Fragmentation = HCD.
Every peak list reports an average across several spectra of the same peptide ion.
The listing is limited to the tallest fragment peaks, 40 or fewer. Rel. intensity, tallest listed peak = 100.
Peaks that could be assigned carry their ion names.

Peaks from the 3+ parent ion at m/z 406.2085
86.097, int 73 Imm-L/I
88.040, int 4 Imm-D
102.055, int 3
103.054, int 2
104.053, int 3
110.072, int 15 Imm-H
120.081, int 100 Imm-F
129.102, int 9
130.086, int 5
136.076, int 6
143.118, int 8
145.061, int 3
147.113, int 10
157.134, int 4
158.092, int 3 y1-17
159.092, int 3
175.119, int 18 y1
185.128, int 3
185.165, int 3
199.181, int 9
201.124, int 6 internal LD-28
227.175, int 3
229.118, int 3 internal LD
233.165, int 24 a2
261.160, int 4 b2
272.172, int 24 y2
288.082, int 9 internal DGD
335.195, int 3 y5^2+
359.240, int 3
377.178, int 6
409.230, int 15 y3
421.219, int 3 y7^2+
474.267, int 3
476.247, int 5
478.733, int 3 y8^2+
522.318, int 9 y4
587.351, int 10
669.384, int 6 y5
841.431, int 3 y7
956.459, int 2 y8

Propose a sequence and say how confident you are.
FLDGDFLHPR
Probability: 0.99
Not ruled out: none